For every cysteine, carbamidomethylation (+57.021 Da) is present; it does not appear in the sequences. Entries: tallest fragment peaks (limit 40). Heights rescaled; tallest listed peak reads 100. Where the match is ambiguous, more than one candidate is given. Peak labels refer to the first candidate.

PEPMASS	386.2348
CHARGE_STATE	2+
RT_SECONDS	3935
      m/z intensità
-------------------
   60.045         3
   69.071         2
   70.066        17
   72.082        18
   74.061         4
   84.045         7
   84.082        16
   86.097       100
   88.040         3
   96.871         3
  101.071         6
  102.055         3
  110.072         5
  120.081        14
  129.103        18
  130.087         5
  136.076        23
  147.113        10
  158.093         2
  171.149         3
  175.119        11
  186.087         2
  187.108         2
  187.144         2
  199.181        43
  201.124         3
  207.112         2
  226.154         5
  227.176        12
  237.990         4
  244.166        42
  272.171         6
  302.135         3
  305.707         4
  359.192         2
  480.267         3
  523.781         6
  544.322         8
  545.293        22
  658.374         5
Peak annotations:
60.045 → imm(S)
70.066 → imm(P)
72.082 → imm(V)
84.082 → imm(K-NH3)
86.097 → imm(L/I)
88.040 → imm(D)
129.103 → y1-H2O
130.087 → y1-NH3
147.113 → y1
187.108 → internal SV
199.181 → a2
201.124 → internal LS
226.154 → y2-H2O
227.176 → b2
244.166 → y2
302.135 → internal SVD
359.192 → y3
545.293 → y5
658.374 → y6
Peptide: LLSVDPK, probability 0.98
Mods: none
Molecular formula: C35H62N8O11
Monoisotopic mass: 770.4538 Da
Precursor error: +1.6 ppm
Explained intensity: 73%
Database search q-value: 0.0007
Source protein: 5-oxoprolinase (OXP1, P28273)
Protein positions: 36-42
Neutral mass: 770.455 Da

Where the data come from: Sample species: Saccharomyces cerevisiae. FLAG-tagged Xrn1 interactome affinity purified from yeast, separated by SDS-PAGE, in-gel trypsin digestion, LC-MS/MS on Q Exactive. Sample conditions: treatment: anti-FLAG pull-down (bait Xrn1-FLAG); extract: SDS-PAGE in-gel tryptic digest. Digest: trypsin. Fragmentation: HCD; instrument: Q Exactive.